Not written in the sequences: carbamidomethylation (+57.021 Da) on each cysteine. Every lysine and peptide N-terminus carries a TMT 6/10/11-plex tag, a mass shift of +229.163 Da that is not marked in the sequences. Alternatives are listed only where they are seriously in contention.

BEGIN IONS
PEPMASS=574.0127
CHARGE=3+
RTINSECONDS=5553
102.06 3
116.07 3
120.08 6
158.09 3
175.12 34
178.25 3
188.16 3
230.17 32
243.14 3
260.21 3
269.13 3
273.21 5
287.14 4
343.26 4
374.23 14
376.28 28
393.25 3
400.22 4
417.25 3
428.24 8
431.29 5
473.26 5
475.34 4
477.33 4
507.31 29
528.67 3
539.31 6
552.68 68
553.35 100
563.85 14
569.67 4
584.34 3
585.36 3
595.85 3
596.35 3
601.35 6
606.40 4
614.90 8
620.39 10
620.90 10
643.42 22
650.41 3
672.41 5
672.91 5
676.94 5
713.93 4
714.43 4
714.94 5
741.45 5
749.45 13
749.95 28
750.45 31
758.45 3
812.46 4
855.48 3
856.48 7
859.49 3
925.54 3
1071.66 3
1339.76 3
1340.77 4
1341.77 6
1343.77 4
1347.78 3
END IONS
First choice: M[Oxidation]DKLDLILER
Est. probability: 50%
Could also be: M[Oxidation]DKLDIILER [50%]
Leucine and isoleucine cannot be told apart here.
Precursor neutral mass: 1719.016 Da
Peaks accounted for for the first candidate: E immonium (102.06), y1-NH3 (158.09), y1 (175.12), intact tag (230.17), y2-NH3 (287.14), y3-NH3 (400.22), y3 (417.25), b2-CH4SO (428.24), b5++ (539.31), parent-CH4SO+++ (552.68), b6++ (595.85), b6++ 13C (596.35), y8++ (614.90), y5 (643.42), y9++ (672.41), y9++ 13C (672.91), y6 (758.45)

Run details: The sample comes from Desulfitobacterium hafniense DCB-2. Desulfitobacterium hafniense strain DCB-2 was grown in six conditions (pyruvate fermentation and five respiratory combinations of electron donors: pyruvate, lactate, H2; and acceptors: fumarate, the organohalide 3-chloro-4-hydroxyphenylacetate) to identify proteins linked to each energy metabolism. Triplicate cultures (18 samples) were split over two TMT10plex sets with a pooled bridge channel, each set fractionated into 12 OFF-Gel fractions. Peptides were produced with trypsin as the protease. The mass spectrometer used was Orbitrap Fusion Lumos, with HCD as the fragmentation method.